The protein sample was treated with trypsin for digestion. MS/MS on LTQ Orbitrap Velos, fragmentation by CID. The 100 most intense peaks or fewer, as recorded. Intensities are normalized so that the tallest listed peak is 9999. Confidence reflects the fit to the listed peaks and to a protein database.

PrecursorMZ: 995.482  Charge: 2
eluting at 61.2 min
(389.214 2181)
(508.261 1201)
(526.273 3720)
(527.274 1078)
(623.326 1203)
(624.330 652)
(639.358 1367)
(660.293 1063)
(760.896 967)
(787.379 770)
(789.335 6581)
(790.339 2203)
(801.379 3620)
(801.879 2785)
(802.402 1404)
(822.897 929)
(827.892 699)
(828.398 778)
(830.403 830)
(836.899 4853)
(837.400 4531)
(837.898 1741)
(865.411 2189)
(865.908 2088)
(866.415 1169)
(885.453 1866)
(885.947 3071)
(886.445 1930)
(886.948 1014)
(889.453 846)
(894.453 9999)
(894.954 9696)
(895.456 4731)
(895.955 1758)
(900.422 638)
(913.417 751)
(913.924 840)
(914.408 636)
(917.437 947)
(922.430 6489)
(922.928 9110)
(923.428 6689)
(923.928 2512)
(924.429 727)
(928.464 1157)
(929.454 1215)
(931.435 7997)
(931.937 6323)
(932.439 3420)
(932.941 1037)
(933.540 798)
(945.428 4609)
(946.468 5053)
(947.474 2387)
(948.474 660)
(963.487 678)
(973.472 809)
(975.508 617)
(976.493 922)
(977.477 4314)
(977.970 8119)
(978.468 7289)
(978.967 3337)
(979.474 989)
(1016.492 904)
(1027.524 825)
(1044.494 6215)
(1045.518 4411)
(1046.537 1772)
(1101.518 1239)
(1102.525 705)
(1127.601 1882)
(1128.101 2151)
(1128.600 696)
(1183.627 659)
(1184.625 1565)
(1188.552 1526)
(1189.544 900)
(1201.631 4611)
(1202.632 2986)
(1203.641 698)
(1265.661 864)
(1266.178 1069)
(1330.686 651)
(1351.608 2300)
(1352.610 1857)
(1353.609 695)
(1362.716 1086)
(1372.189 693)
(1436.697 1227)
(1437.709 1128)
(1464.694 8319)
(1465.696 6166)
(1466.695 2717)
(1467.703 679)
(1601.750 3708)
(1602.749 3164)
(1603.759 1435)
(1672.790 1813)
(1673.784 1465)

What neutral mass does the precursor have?
That works out to 1988.949 Da: (m/z − 1.00728) × 2.

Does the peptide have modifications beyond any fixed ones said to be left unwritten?
No, none to report.

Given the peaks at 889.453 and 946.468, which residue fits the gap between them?
The gap amounts to 57.015; the matching residue is glycine (G) at residue mass 57.021.

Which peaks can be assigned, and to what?
- y_4, 389.214
- y_5 +H, 526.273
- y_6 +I, 639.358
- y_8 +SY, 889.453
- y_9 +G, 946.468
- y_12 +GVV, 1201.631
- y_13 +E, 1330.686
- y_17^2+, 894.453
- b_6, 660.293
- b_7 +E, 789.335
- b_9 +GV, 945.428
- b_10 +V, 1044.494
- b_11 +G, 1101.518
- b_12 +S, 1188.552
- b_13 +Y, 1351.608
- b_14 +I, 1464.694
- b_15 +H, 1601.750
- b_15^2+, 801.379
- b_16 +A, 1672.790
- b_16^2+, 836.899
- b_17^2+ +G, 865.411
- b_18^2+ +N, 922.430
- y_9-H2O, 928.464
- y_9-NH3, 929.454
- y_10-H2O, 1027.524
- y_12-H2O, 1183.627
- y_17-H2O^2+, 885.453
- y_17-NH3^2+, 885.947
- b_16-H2O^2+, 827.892
- b_18-H2O^2+, 913.417
- a_9, 917.437
- a_14, 1436.697
- y_5 isotope, 527.274
- b_7 isotope, 790.339
- b_15^2+ isotope, 801.879
- b_16-H2O^2+ isotope, 828.398
- b_16^2+ isotope, 837.400
- b_16^2+ 2nd isotope, 837.898
- b_17^2+ isotope, 865.908
- b_17^2+ 2nd isotope, 866.415
- y_17-NH3^2+ isotope, 886.445
- y_17-NH3^2+ 2nd isotope, 886.948
- y_17^2+ isotope, 894.954
- y_17^2+ 2nd isotope, 895.456
- y_17^2+ 3rd isotope, 895.955
- b_18-H2O^2+ isotope, 913.924
- b_18^2+ isotope, 922.928
- b_18^2+ 2nd isotope, 923.428
- b_18^2+ 3rd isotope, 923.928
- y_9 isotope, 947.474
- y_9 2nd isotope, 948.474
- b_11 isotope, 1102.525
- y_12 isotope, 1202.632
- y_12 2nd isotope, 1203.641
- b_13 isotope, 1352.610
- b_13 2nd isotope, 1353.609
- a_14 isotope, 1437.709
- b_14 isotope, 1465.696
- b_14 2nd isotope, 1466.695
- b_14 3rd isotope, 1467.703
- b_15 isotope, 1602.749
- b_15 2nd isotope, 1603.759
- b_16 isotope, 1673.784

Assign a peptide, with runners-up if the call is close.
{"SDRETAEGVVGSYIHAGNK": "99%"}

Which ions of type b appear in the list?
b6, b7, b9, b10, b11, b12, b13, b14, b15, b16, b17 and b18.

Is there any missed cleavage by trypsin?
The enzyme failed to cut after R3, giving a count of 1.

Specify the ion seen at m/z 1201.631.
m/z 1201.631 is labelled y_12, which refers to the last 12 residues (GVVGSYIHAGNK), charge 1+.

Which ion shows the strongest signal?
m/z 894.453: y_17^2+, the last 17 residues (RETAEGVVGSYIHAGNK), charge 2+.